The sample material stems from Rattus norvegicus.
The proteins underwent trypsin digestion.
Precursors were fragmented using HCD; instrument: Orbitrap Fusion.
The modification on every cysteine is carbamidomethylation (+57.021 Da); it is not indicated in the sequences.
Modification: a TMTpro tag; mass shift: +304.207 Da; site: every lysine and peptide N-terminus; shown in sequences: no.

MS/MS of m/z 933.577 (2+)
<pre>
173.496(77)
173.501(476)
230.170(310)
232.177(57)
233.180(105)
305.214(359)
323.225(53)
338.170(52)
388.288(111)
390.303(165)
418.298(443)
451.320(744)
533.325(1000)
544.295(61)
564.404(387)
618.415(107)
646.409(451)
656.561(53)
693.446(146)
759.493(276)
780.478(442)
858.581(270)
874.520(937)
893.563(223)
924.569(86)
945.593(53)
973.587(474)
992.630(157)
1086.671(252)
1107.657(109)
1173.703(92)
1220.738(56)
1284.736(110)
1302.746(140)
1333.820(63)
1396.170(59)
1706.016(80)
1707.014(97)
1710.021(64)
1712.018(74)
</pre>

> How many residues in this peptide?
Peptide length = 11 residues.

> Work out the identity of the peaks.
{"y1": 451.320, "y2": 564.404, "y3": 693.446, "y4": 780.478, "y5": 893.563, "y6": 992.630, "y7": 1107.657, "y8": 1220.738, "y9": 1333.820, "b1": 418.298, "b2": 533.325, "b3": 646.409, "b4": 759.493, "b5": 874.520, "b6": 973.587, "b7": 1086.671, "b8": 1173.703, "b9": 1302.746, "b9-H2O": 1284.736, "a1": 390.303, "a3": 618.415, "a6": 945.593, "precursor-H2O^2": 924.569, "intact tag": 305.214}

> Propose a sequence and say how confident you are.
LDILDVLSEIK - 99%

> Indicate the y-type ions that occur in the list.
y1, y2, y3, y4, y5, y6, y7, y8 and y9.

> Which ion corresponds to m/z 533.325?
At m/z 533.325 the ion is b2, which denotes the first 2 residues (LD), charge 1+.

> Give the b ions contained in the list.
b1, b2, b3, b4, b5, b6, b7, b8 and b9.